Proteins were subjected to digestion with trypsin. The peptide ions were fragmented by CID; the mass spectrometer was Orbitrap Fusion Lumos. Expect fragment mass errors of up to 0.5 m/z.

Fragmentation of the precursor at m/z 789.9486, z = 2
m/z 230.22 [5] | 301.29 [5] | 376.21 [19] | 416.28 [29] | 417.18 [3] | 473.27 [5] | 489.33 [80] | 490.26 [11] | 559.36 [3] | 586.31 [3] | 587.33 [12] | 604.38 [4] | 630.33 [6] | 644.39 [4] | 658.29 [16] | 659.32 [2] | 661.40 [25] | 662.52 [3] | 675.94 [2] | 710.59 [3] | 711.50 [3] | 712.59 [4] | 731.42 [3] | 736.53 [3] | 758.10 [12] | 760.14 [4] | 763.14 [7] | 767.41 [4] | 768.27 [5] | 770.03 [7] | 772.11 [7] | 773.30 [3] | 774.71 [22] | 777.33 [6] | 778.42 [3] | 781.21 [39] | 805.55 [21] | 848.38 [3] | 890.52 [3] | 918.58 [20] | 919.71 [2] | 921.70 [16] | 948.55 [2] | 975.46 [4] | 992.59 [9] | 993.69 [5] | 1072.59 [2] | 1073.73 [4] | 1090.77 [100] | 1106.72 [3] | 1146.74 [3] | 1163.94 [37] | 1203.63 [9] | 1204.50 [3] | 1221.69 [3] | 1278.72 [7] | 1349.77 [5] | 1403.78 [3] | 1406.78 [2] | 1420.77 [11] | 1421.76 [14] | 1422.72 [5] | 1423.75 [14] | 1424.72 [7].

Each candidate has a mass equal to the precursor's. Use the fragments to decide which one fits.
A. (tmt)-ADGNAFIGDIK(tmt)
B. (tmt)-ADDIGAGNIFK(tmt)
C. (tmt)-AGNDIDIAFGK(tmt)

A, which is (tmt)-ADGNAFIGDIK(tmt). Series b and y, matched ions: 20 for A, 8 for B and 8 for C.

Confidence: very high, 99%
Explained peaks: b(1) = 301.29, y(1) = 376.21, b(2) = 416.28, b(2) isotope = 417.18, b(3) = 473.27, y(2) = 489.33, y(2) isotope = 490.26, a(4) = 559.36, y(3)-18 = 586.31, b(4) = 587.33, y(3) = 604.38, a(5) = 630.33, y(4)-17 = 644.39, b(5) = 658.29, b(5) isotope = 659.32, y(4) = 661.40, y(4) isotope = 662.52, y(5) = 774.71, parent-18^2+ = 781.21, b(6) = 805.55, a(7) = 890.52, b(7) = 918.58, b(7) isotope = 919.71, y(6) = 921.70, b(8) = 975.46, y(7) = 992.59, y(7) isotope = 993.69, b(9)-18 = 1072.59, b(9) = 1090.77, y(8) = 1106.72, y(9)-17 = 1146.74, y(9) = 1163.94, b(10) = 1203.63, b(10) isotope = 1204.50, y(10) = 1278.72